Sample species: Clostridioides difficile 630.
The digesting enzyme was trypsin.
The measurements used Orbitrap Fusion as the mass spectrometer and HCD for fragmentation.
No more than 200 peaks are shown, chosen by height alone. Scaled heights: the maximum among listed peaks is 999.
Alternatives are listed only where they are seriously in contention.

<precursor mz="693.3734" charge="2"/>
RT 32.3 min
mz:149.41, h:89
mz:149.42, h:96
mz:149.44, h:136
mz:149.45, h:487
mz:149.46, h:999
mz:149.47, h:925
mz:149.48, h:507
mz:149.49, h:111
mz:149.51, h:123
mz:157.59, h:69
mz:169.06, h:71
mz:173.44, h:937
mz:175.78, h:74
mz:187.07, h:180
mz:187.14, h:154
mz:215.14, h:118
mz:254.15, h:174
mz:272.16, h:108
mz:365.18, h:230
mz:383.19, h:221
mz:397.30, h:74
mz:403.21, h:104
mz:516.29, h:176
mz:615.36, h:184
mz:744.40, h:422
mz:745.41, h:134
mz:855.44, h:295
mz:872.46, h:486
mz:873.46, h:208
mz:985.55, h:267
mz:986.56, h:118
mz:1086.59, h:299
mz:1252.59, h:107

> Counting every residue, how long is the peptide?
The peptide has 12 residues.

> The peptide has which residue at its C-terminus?
R, arginine.

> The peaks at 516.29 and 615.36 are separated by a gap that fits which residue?
The separation is 99.07, consistent with valine (V) at residue mass 99.07.

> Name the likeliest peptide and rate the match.
EGITLQEVLNNR
Assignment confidence: 99%

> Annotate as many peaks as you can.
169.06 b2-H2O, 187.07 b2, 272.16 a3, 383.19 b4-H2O, 403.21 y3, 516.29 y4, 615.36 y5, 744.40 y6, 745.41 y6 M+1, 855.44 y7-NH3, 872.46 y7, 873.46 y7 M+1, 985.55 y8, 986.56 y8 M+1, 1086.59 y9

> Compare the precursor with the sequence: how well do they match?
A theoretical m/z of 693.3728 puts the error at +0.9 ppm.

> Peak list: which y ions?
y3, y4, y5, y6, y7, y8 and y9.

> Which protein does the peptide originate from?
Elongation factor Ts (tsf, Q185S9), residues 120 to 131.